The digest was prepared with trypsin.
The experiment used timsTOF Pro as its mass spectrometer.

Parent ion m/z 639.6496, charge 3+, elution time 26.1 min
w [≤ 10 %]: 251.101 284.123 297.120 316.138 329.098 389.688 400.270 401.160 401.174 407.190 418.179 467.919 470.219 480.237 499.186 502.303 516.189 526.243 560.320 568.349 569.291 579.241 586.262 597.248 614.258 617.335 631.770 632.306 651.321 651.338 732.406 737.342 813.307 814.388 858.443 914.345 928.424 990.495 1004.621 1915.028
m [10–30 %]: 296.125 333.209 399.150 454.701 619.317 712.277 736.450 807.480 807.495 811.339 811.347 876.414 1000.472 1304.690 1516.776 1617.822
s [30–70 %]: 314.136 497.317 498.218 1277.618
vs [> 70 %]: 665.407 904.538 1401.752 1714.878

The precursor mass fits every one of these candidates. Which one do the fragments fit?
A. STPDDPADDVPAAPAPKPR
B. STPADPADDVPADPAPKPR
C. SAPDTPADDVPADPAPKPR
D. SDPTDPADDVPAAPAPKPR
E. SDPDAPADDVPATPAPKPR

Choice D (SDPTDPADDVPAAPAPKPR).

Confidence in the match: confident, 99%
Assigned peaks: 400.270 y3 +KPR, 497.317 y4 +P, 568.349 y5 +A, 665.407 y6 +P, 333.209 y6^2+, 736.450 y7 +A, 807.480 y8 +A, 904.538 y9 +P, 502.303 y10^2+ +V, 617.335 y12^2+ +DD, 1304.690 y13 +A, 1401.752 y14 +P, 1516.776 y15 +D, 1617.822 y16 +T, 1714.878 y17 +P, 401.174 b4, 516.189 b5 +D, 914.345 b9, 814.388 b17-H2O^2+, 284.123 int DPA, 296.125 int DPT-H2O, 314.136 int DPT, 399.150 int DPAD, 498.218 int PADDV, 597.248 int PTDPAD